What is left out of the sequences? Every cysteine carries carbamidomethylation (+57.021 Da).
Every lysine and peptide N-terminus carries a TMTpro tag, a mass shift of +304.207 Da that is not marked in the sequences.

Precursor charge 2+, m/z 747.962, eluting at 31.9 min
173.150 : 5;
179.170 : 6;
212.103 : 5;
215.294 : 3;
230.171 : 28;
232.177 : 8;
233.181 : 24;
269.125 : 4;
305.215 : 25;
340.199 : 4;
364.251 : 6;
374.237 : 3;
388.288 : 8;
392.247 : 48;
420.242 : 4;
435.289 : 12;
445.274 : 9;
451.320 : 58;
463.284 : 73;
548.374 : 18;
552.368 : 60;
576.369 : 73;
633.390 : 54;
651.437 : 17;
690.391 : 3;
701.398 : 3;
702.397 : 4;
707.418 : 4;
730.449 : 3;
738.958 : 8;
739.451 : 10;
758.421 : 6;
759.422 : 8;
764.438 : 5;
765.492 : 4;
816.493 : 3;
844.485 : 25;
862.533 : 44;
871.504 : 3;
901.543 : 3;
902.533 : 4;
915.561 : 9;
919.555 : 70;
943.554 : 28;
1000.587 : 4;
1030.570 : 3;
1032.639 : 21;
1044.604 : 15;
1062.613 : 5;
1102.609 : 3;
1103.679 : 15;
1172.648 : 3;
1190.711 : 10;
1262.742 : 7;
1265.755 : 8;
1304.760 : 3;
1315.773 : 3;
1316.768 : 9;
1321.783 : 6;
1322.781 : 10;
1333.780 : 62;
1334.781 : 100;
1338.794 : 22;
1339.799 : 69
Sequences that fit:
1. SALGPNVTK (0.99)
Mods: only the fixed ones
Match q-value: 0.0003
Protein's organism: Homo sapiens
Observed mass: 1493.909 Da
Order taken from the database: none
What each peak is:
173.150 : 5 [none];
179.170 : 6 [none];
212.103 : 5 [internal PN];
215.294 : 3 [none];
230.171 : 28 [none];
232.177 : 8 [none];
233.181 : 24 [none];
269.125 : 4 [internal GPN];
305.215 : 25 [cleaved tag];
340.199 : 4 [none];
364.251 : 6 [a1];
374.237 : 3 [y4-H2O++];
388.288 : 8 [none];
392.247 : 48 [b1];
420.242 : 4 [none];
435.289 : 12 [a2];
445.274 : 9 [b2-H2O];
451.320 : 58 [y1];
463.284 : 73 [b2];
548.374 : 18 [a3];
552.368 : 60 [y2];
576.369 : 73 [b3];
633.390 : 54 [b4];
651.437 : 17 [y3];
690.391 : 3 [none];
701.398 : 3 [none];
702.397 : 4 [none];
707.418 : 4 [none];
730.449 : 3 [b5];
738.958 : 8 [prec-H2O++];
739.451 : 10 [prec-NH3++];
758.421 : 6 [none];
759.422 : 8 [none];
764.438 : 5 [none];
765.492 : 4 [none];
816.493 : 3 [a6];
844.485 : 25 [b6];
862.533 : 44 [y5];
871.504 : 3 [none];
901.543 : 3 [y6-H2O];
902.533 : 4 [y6-NH3];
915.561 : 9 [a7];
919.555 : 70 [y6];
943.554 : 28 [b7];
1000.587 : 4 [none];
1030.570 : 3 [none];
1032.639 : 21 [y7];
1044.604 : 15 [b8];
1062.613 : 5 [none];
1102.609 : 3 [none];
1103.679 : 15 [y8];
1172.648 : 3 [none];
1190.711 : 10 [none];
1262.742 : 7 [none];
1265.755 : 8 [none];
1304.760 : 3 [none];
1315.773 : 3 [none];
1316.768 : 9 [none];
1321.783 : 6 [none];
1322.781 : 10 [none];
1333.780 : 62 [none];
1334.781 : 100 [none];
1338.794 : 22 [none];
1339.799 : 69 [none]

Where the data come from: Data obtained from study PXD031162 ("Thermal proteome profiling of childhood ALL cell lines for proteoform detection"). Organism of origin: Homo sapiens. Recorded for this sample: material: cells; health: childhood B cell precursor acute lymphoblastic leukemia; extract: soluble protein after heat treatment; fraction: 57. The peptides come from proteins digested with trypsin. MS/MS on Q Exactive HF, fragmentation by HCD.